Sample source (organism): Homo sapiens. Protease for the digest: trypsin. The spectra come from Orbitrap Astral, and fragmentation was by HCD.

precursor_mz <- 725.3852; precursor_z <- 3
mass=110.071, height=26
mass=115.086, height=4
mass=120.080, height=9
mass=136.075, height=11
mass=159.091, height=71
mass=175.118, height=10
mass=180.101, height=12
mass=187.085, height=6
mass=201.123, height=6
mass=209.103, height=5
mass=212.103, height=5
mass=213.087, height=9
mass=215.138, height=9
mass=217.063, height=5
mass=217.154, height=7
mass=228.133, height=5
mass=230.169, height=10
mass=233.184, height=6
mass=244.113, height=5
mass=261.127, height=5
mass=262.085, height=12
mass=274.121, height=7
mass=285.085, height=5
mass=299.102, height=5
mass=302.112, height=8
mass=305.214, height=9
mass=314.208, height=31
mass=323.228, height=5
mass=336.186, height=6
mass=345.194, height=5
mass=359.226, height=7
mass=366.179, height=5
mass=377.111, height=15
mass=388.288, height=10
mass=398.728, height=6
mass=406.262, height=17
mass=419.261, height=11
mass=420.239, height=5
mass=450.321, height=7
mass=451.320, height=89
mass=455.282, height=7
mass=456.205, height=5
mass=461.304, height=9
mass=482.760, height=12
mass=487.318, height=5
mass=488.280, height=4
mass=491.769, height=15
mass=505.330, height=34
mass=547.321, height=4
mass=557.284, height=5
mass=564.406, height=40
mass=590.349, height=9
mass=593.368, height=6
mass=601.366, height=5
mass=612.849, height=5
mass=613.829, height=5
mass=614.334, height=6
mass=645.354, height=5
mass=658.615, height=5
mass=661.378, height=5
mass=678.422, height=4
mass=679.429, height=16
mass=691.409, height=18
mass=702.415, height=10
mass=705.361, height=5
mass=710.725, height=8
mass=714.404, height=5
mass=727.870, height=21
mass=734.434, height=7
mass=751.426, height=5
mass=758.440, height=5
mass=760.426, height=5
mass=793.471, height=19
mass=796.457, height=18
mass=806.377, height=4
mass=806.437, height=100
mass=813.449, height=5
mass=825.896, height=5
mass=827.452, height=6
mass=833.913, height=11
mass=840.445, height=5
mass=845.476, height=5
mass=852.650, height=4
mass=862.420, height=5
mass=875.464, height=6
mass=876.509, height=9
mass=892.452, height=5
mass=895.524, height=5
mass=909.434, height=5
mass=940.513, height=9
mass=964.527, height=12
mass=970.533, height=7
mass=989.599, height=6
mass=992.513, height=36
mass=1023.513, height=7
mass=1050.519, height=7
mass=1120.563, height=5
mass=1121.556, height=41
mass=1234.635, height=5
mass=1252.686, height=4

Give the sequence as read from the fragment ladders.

The precursor has m/z 725.3852 and charge 3+, which gives a neutral mass of 2173.134 Da.

In the y series, reading runs from the C-terminus and begins at water plus a proton (19.018):
y1 451.320: +432.302 = K(+304.21)
y2 564.406: +113.086 = L/I
y3 679.429: +115.023 = D
y4 793.471: +114.042 = N
y5 940.513: +147.042 = M(+15.99)
Gap from the last y ion to MH+: 1233.63 = residues left unassigned

The b ladder begins at 1.007 (a proton) and is read from the N-terminus:
b1 406.262: +405.255 = T with the terminal +304.21
b2 505.330: +99.068 = V
b3 691.409: +186.079 = W
b4 806.437: +115.028 = D
b5 992.513: +186.076 = W
b6 1121.556: +129.043 = E
b7 1234.635: +113.079 = L/I

The peptide [TMTpro]-TVWDWELM[Oxidation]NDIK[TMTpro] is the match, with a theoretical mass of 2173.137 Da. The mass differences alone cannot distinguish L from I.

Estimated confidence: almost certain, 99%
Ions assigned:
* 159.09 = imm W
* 261.13 = internal-LM[Oxidation]
* 262.09 = internal-M[Oxidation]N
* 302.11 = internal-WD
* 305.21 = tag ion
* 377.11 = internal-M[Oxidation]ND
* 406.26 = b1
* 451.32 = y1
* 487.32 = b2-H2O
* 505.33 = b2
* 564.41 = y2
* 679.43 = y3
* 691.41 = b3
* 793.47 = y4
* 806.44 = b4
* 876.51 = y5-CH4SO
* 940.51 = y5
* 989.60 = y6-CH4SO
* 992.51 = b5
* 1121.56 = b6
* 1234.64 = b7